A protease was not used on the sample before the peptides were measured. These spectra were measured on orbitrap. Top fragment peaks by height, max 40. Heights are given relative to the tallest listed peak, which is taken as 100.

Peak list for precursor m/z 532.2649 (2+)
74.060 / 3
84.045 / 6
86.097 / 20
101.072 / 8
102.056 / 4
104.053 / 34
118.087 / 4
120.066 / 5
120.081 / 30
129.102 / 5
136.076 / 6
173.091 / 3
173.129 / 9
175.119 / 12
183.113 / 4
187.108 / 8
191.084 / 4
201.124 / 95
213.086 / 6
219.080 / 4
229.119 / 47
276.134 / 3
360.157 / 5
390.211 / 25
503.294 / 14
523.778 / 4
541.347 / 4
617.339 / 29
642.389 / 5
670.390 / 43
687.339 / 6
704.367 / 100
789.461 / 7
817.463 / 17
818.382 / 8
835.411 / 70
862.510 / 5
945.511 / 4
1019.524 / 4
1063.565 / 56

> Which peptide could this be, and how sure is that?
DLMSNITNR, 0.99

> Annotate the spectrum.
704.367,y6
201.124,a2
835.411,y7
229.119,b2
104.053,immonium M
617.339,y5
390.211,y3
86.097,immonium L/I
503.294,y4
175.119,y1
818.382,y7-NH3
687.339,y6-NH3
360.157,b3
191.084,internal MS-CO
219.080,internal MS
74.060,immonium T

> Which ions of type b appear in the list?
b2 and b3.

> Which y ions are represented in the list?
y1, y3, y4, y5, y6 and y7.

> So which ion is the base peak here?
At m/z 704.367 the ion is y6, which denotes the last 6 residues (SNITNR), charge 1+.